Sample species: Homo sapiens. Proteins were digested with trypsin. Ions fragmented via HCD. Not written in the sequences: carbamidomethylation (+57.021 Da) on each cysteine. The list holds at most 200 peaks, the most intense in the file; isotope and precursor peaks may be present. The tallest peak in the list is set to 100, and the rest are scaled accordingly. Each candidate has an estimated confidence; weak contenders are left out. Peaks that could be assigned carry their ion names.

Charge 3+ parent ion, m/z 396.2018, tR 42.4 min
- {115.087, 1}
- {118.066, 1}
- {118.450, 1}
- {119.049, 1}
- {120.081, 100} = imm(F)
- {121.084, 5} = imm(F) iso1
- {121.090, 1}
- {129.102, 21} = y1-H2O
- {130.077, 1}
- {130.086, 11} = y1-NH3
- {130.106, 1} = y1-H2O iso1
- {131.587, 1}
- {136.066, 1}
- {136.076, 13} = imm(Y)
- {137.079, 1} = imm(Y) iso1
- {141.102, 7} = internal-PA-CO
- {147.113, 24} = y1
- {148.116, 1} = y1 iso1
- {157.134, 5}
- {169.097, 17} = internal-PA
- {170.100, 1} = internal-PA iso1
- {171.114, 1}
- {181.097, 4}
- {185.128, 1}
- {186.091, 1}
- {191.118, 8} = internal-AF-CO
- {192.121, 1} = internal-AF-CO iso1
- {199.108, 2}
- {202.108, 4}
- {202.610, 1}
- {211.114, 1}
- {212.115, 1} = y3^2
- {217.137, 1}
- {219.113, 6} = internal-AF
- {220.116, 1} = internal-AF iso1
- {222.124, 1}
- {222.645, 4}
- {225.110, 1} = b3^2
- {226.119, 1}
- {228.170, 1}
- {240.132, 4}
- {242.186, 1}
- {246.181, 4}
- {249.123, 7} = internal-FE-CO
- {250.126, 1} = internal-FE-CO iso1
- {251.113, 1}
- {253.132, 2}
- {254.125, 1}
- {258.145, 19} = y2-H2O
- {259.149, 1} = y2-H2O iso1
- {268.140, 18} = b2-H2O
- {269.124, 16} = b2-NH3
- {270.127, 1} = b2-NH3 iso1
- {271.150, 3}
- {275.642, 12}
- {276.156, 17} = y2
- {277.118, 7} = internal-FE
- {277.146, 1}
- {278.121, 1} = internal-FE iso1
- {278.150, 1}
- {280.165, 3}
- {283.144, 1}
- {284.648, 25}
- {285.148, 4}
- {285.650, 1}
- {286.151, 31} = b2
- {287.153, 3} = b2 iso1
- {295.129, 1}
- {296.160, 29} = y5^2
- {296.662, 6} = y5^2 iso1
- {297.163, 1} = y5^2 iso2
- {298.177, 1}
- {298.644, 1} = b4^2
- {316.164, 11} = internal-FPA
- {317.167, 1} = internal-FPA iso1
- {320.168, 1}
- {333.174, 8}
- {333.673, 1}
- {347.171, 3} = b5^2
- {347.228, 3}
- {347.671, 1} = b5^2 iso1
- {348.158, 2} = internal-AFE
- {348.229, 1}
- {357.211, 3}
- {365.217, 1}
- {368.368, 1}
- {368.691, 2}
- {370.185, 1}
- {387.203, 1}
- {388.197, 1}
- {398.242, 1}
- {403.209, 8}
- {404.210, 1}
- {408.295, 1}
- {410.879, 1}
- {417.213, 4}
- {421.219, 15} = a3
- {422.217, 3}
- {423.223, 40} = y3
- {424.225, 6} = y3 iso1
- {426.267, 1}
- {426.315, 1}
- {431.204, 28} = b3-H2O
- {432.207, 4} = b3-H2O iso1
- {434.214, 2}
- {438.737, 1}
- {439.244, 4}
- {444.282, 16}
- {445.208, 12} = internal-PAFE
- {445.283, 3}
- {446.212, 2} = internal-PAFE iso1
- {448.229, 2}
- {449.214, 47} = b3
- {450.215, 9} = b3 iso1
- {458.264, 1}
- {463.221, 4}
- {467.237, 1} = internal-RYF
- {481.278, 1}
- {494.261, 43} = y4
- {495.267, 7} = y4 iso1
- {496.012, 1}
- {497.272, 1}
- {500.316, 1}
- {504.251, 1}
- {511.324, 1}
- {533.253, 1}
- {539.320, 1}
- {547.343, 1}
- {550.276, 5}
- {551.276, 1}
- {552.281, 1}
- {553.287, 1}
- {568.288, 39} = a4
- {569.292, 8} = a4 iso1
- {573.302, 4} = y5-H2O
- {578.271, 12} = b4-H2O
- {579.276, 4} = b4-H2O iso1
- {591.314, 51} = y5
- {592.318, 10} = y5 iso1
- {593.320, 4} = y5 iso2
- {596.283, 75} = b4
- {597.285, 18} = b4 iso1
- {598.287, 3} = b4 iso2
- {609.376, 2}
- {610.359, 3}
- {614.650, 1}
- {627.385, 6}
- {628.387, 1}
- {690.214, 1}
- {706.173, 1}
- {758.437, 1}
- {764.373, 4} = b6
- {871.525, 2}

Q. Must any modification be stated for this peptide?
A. Yes, report acetylation on the N-terminus.

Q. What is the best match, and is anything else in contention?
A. (+42.01)-SRYFPAFEK
Estimated confidence: 0.99
Alternative assignments: none